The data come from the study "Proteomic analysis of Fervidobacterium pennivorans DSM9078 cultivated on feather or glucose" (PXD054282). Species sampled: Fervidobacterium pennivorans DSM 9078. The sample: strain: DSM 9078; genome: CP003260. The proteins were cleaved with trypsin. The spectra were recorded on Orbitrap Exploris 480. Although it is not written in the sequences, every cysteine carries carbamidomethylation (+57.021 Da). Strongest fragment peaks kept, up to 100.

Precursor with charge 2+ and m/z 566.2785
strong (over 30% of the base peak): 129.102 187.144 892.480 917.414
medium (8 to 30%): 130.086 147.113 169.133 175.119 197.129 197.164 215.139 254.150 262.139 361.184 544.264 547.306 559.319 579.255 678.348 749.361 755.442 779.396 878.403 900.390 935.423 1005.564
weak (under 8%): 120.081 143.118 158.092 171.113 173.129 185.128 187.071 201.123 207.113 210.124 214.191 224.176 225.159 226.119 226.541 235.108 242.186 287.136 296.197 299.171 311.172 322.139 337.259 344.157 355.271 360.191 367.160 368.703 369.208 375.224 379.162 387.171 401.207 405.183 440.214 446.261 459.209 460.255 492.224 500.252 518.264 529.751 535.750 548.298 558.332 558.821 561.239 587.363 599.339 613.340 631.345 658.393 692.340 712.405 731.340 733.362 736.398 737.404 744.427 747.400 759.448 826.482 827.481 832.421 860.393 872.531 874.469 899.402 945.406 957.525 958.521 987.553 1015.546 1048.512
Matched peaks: {"a2": 187.144, "y9": 917.414, "y1": 175.119, "y5": 579.255, "b3-H2O": 254.150, "y9-NH3": 900.390, "y7": 749.361, "b2-H2O": 197.129, "y3": 361.184, "b2": 215.139, "y4": 492.224, "y9-H2O": 899.402, "y6": 692.340, "y8": 860.393, "y9++": 459.209, "y1-NH3": 158.092, "y3-NH3": 344.157, "b5": 440.214, "y5-H2O": 561.239, "y2-NH3": 287.136}
Best hit: TIGE[Dehydrated]GLSMGER (very weak, 25%) / T[Dehydrated]IGEGLSMGER (very weak, 15%)
The doubt is over which residue is modified.
Measured neutral mass: 1130.542 Da